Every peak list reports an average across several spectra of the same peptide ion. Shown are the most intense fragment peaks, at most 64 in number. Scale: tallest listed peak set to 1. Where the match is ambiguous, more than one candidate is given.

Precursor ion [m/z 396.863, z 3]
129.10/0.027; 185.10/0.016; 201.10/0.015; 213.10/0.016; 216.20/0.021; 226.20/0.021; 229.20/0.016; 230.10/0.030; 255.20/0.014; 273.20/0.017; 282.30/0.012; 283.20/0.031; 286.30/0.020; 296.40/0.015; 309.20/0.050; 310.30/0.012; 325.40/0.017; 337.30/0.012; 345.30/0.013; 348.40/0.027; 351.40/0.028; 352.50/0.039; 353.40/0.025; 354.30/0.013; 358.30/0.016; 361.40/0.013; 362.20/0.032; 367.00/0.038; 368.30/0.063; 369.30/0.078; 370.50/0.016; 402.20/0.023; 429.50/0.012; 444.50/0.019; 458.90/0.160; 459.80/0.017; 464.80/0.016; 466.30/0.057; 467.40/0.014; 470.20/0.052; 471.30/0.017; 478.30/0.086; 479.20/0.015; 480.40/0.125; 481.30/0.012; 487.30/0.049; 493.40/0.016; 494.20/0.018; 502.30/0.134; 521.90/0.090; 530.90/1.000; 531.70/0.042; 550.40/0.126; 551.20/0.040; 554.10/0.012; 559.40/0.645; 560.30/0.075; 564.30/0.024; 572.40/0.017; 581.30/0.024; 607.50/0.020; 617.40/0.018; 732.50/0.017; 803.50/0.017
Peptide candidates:
1. AGGSIADFTGHR, probability 99%
Chemical formula: C50H77N17O17 | Monoisotopic mass: 1187.5683 Da | Matched intensity: 66% | Cleavages seen: 8 of 11 | Source protein: Phytase AppA (appA, P07102) | Residues: 170-181 | Stretches of unproven order: I5-A6, G10-R12
Identified fragments:
mz,ion
129.10,b2
309.20,y5²⁺
367.00,y6²⁺
368.30,b5-H2O
369.30,y3
458.90,y8²⁺
470.20,y4
471.30,y4 M+1
502.30,y9²⁺
521.90,y10-H2O²⁺
530.90,y10²⁺
550.40,y11-H2O²⁺
559.40,y11²⁺

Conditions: Organism(s): Escherichia coli. MS2 fragmentation method: CID. The fragment scans are low resolution (about ±0.5 m/z).